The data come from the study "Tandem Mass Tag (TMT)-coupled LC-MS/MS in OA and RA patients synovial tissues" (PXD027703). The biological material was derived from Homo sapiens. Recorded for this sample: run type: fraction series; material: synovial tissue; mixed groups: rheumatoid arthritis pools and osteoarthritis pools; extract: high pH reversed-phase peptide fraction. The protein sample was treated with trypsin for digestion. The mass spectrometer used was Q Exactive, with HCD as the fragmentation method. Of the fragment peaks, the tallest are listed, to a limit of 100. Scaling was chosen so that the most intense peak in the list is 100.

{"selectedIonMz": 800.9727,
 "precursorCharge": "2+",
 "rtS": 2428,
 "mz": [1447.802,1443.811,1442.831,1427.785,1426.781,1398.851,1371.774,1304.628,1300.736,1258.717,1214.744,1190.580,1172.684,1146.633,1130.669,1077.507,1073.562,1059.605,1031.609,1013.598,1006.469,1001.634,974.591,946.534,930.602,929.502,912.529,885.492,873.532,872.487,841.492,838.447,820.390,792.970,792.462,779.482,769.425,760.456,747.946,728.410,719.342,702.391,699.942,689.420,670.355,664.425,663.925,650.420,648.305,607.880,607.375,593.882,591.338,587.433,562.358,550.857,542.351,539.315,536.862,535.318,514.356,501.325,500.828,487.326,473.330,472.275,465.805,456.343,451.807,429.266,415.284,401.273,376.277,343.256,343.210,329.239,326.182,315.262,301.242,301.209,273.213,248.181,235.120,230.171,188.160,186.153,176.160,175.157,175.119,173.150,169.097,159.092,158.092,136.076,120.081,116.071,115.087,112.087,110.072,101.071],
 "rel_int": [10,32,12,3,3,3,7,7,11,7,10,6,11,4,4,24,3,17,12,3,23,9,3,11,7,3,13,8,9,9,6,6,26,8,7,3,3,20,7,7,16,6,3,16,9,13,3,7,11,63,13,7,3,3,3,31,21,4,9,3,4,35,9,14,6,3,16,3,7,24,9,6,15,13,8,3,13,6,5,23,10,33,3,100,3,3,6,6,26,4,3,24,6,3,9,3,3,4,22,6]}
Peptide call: (+229.16)-AQLFALTGVQPAR
ID confidence: 99%
PTMs: a TMT 6/10/11-plex tag on the N-terminus
Formula: C70[13C]4H122N19[15N]O19
Calculated mass: 1599.9300 Da
Bond coverage: 11 of 12
From protein: Ubiquitin carboxyl-terminal hydrolase 14 (USP14, P54578)
Protein's organism: Homo sapiens
Stretches of unproven order: P11-A12
Peaks accounted for: {"101.071": "immonium Q", "112.087": "immonium R-NH3", "120.081": "immonium F", "158.092": "y1-NH3", "175.119": "y1", "230.171": "whole tag", "273.213": "a1", "301.209": "b1", "326.182": "y3-NH3", "343.210": "y3", "401.273": "a2", "429.266": "b2", "514.356": "a3", "542.351": "b3", "689.420": "b4", "728.410": "y7", "760.456": "b5", "792.462": "prec-NH3++", "792.970": "prec-NH3++ isotope", "841.492": "y8", "873.532": "b6", "912.529": "y9", "974.591": "b7", "1013.598": "b8-H2O", "1031.609": "b8", "1059.605": "y10", "1130.669": "b9", "1172.684": "y11", "1300.736": "y12"}